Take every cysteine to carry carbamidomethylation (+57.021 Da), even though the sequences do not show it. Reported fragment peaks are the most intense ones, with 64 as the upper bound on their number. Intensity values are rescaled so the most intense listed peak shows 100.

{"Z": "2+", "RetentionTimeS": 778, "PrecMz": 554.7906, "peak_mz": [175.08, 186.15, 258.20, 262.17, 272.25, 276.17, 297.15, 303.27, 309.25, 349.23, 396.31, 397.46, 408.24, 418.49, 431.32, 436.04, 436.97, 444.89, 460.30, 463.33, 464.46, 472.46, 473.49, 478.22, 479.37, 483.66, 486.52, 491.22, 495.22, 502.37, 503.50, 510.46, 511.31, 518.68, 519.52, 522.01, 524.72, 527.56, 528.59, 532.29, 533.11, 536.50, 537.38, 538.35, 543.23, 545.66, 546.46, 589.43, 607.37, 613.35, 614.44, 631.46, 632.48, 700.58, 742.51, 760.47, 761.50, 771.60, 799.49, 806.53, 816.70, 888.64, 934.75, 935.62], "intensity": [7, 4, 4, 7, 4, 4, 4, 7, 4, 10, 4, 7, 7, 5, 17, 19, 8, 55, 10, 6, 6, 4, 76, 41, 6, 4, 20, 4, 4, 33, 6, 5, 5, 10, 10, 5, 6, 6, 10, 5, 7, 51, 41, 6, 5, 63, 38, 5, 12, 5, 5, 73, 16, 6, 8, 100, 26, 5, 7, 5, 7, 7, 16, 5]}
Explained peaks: y6 = 760.47, y8²⁺ = 473.49, y5 = 631.46, parent-H2O²⁺ = 545.66, y7²⁺ = 444.89, b4 = 478.22, y4 = 502.37, y6+i = 761.50, y7-H2O²⁺ = 436.04, y3 = 431.32, y5+i = 632.48, b5 = 607.37, b3 = 349.23, b4-H2O = 460.30, y6-H2O = 742.51, y1 = 175.08, y2 = 303.27, y7 = 888.64, b4+i = 479.37, y4+i = 503.50, y5-H2O = 613.35, b7 = 806.53
Candidates, best first:
1) YGKEEAQKR: secure
Chemical formula: C47H77N15O16
Calculated mass: 1107.5673 Da
Mass error: -0.6 ppm
Share of listed intensity explained: 61%
Measured neutral mass: 1107.567 Da
Residues the ladder does not order: none

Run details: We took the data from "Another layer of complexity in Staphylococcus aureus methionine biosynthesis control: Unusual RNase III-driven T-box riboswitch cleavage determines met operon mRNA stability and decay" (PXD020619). The sample material stems from Staphylococcus aureus subsp. aureus str. Newman. Proteolysis: trypsin. Fragmentation: CID. Fragment tolerance: 0.5 m/z.